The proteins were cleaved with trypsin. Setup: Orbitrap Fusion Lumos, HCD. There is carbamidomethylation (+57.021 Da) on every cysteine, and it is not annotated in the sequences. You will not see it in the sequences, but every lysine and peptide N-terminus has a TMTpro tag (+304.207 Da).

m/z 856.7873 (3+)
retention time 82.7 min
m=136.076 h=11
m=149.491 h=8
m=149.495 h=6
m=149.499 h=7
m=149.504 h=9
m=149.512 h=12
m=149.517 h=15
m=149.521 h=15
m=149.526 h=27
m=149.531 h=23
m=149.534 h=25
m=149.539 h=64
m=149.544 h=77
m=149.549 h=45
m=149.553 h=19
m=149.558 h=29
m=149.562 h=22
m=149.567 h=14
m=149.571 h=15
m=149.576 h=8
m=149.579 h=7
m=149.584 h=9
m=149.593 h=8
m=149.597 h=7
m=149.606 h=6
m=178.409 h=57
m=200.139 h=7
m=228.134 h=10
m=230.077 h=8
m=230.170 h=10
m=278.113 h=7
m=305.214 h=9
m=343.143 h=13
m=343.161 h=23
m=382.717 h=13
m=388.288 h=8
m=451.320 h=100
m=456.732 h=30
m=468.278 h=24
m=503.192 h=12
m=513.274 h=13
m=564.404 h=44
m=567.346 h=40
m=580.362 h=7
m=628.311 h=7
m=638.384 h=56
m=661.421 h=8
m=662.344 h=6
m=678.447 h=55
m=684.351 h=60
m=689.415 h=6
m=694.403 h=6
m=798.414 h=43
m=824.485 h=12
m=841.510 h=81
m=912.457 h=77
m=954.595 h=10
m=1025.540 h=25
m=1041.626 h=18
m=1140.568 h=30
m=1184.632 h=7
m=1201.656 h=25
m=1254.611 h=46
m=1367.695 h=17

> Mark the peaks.
451.32 -> y1; 564.40 -> y2; 678.45 -> y3; 841.51 -> y4; 954.60 -> y5; 1041.63 -> y6; 1201.66 -> y7; 468.28 -> b1; 567.35 -> b2; 638.38 -> b3; 798.41 -> b4; 912.46 -> b6; 1025.54 -> b7; 1140.57 -> b8; 1254.61 -> b9; 1367.70 -> b10; 661.42 -> y3-NH3; 824.49 -> y4-NH3; 1184.63 -> y7-NH3; 200.14 -> int NI-CO; 228.13 -> int NI; 230.08 -> int DN; 278.11 -> int YN; 343.16 -> int LDN; 503.19 -> int DNIC; 136.08 -> imm(Y); 305.21 -> intact tag

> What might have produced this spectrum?
YVACGGLDNICSIYNLK (confidence 0.99)